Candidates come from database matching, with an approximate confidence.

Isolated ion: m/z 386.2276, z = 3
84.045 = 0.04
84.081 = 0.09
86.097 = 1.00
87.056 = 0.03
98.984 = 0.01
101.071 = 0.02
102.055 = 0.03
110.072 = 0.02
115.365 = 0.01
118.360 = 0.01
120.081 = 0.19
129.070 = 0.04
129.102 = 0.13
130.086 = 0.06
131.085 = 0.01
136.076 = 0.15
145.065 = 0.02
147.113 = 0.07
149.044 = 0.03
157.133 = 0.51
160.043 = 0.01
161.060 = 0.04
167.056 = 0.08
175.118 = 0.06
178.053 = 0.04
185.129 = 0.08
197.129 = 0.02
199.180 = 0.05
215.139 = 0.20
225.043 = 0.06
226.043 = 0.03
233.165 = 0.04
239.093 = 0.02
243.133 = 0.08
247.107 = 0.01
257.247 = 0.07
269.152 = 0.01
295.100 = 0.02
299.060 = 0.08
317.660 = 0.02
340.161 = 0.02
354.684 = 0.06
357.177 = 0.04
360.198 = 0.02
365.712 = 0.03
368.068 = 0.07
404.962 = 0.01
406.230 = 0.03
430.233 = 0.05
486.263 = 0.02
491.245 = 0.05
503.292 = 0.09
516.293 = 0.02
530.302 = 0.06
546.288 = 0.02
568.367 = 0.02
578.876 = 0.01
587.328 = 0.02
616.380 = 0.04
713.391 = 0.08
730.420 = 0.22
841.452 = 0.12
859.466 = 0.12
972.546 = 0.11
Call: AIIENINNKK
Conf.: almost certain, 99%
Close rivals: -
Modified residues: none; Chemical formula: C50H89N15O16; Calculated mass: 1155.6612 Da; Bonds covered: 6 of 9; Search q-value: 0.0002; From protein: Beta-glucosidase (SAMN05444388_104193, A0A1M5MJ24); Position in protein: 350-359; Order taken from the database: A1-I2, N7-K9
Marked peaks: 84.045: immonium E-H2O | 84.081: immonium K-NH3 | 86.097: immonium L/I | 87.056: immonium N | 102.055: immonium E | 129.102: y1-H2O | 130.086: y1-NH3 | 147.113: y1 | 157.133: a2 | 185.129: b2 | 215.139: internal IE-CO | 243.133: internal IE | 357.177: internal IEN | 365.712: y6^2 | 430.233: y7^2 | 486.263: y4-NH3 | 503.292: y4 | 616.380: y5 | 713.391: y6-NH3 | 730.420: y6 | 841.452: y7-H2O | 859.466: y7 | 972.546: y8

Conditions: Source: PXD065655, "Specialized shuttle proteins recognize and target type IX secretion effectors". The sample material stems from Flavobacterium johnsoniae. The digesting enzyme was trypsin. Data were collected on Q Exactive Plus. Where isotope peaks gave a fragment's charge, it was converted to its singly charged m/z.